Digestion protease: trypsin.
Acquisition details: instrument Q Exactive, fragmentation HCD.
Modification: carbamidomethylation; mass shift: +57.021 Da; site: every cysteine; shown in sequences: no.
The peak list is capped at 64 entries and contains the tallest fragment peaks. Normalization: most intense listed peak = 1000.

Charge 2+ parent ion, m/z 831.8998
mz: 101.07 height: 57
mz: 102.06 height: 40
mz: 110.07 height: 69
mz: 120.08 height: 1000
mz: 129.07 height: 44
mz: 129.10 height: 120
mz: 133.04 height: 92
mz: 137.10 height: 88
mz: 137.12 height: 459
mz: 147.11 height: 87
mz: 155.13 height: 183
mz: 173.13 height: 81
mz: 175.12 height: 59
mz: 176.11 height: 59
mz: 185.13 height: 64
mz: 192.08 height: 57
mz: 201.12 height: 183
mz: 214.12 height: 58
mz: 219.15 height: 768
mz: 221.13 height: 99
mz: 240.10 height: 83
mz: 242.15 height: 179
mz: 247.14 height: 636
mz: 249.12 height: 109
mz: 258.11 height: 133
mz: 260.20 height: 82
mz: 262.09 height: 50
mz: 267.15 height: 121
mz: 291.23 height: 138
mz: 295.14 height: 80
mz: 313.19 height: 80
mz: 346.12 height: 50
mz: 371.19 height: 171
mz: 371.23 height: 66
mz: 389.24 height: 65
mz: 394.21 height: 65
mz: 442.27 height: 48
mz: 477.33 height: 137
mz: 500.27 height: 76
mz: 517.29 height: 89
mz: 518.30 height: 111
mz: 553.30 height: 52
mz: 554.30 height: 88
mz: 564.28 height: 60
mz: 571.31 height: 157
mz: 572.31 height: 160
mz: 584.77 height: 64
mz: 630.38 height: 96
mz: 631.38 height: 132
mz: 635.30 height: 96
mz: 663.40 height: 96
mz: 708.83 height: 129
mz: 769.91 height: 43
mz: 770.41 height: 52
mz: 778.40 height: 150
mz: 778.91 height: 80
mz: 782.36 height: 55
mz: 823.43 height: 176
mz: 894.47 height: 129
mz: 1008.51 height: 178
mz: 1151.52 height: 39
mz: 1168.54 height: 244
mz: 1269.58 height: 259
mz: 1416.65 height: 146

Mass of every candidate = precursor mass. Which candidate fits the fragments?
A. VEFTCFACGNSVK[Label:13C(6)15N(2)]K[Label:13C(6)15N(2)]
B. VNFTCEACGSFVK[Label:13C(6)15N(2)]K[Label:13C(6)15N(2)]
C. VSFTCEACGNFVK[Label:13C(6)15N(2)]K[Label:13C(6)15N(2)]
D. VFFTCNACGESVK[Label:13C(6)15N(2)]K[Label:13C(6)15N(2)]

Candidate D. Tally of matched b and y ions: 4 for A, 4 for B, 3 for C and 16 for D.

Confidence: 99%
Fragment matches: {"imm. E": 102.06, "imm. F": 120.08, "imm. C(cam)": 133.04, "y_1-H2O": 137.12, "y_1": 155.13, "a_2": 219.15, "internal FT-CO": 221.13, "b_2": 247.14, "internal FT": 249.12, "internal TC": 262.09, "internal FF-CO": 267.15, "y_2": 291.23, "internal FF": 295.14, "internal CNA": 346.12, "b_3": 394.21, "y_4": 477.33, "y_10²⁺": 584.77, "y_11²⁺": 635.30, "y_6": 663.40, "y_12²⁺": 708.83, "y_13²⁺": 782.36, "y_7": 823.43, "y_8": 894.47, "y_9": 1008.51, "y_10-NH3": 1151.52, "y_10": 1168.54, "y_11": 1269.58, "y_12": 1416.65}